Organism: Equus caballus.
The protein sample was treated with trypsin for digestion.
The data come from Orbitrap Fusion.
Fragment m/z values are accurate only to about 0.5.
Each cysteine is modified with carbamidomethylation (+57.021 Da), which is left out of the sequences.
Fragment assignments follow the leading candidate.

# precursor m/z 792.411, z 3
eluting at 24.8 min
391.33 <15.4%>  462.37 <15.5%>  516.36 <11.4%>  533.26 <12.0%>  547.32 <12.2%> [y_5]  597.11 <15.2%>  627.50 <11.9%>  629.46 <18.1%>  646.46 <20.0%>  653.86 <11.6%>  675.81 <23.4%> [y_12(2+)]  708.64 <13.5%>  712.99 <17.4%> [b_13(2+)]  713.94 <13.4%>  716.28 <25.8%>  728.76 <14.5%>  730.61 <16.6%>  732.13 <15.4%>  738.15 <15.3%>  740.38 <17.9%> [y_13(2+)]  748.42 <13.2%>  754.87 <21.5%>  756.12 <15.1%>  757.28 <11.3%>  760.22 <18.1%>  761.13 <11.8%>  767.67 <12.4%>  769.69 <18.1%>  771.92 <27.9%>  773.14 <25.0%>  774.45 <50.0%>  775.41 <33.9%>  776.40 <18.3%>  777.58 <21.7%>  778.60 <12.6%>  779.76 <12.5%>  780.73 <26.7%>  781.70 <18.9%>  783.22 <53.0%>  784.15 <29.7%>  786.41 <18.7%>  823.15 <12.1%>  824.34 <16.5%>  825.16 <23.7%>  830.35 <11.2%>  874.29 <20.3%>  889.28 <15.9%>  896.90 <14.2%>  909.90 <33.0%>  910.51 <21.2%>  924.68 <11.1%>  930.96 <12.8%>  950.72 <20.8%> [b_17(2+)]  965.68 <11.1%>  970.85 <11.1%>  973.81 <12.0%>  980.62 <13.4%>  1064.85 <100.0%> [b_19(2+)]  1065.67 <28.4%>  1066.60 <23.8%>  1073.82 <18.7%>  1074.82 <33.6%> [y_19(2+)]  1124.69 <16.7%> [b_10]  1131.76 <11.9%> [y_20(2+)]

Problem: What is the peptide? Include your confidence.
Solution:
  INGLENRVEVGKDQEFAIDTK (very high, 99%)